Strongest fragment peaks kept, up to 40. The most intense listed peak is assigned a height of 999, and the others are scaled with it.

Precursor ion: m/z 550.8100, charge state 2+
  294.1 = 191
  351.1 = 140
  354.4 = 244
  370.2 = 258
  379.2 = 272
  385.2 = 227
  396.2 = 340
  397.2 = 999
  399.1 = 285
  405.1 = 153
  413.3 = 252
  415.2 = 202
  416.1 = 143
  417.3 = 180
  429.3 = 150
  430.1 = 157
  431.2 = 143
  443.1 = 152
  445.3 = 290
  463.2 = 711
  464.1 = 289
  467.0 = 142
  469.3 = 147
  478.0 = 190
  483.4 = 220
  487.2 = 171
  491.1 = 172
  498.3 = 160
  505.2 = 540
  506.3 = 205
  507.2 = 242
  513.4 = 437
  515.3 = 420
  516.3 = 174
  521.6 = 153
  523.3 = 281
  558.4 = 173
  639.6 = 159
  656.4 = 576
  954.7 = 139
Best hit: ALNMLLGQLAG [very likely]
Modified residues: none | Error: -0.5 ppm | Cleavages seen: 4 of 10 | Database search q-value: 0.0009 | Precursor neutral mass: 1099.605 Da | Residues whose order the peaks leave open: A1-M4, G7-L9, A10-G11
Ion assignments: 370.2 (y4-H2O), 413.3 (b4-NH3), 430.1 (b4), 445.3 (y5), 558.4 (y6), 656.4 (b6), 954.7 (b9)

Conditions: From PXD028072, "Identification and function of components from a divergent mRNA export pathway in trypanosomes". Taxon: Trypanosoma cruzi Dm28c. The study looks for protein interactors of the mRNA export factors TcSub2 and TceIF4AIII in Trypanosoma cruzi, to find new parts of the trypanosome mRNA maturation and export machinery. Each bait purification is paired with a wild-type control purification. Conditions of this sample: strain: Dm28c; treatment: pull-down bait TceIF4AIII. Proteins were cut into peptides with trypsin. Measurements were performed with LTQ Orbitrap XL ETD as the instrument. Fragment m/z values are accurate only to about 0.5.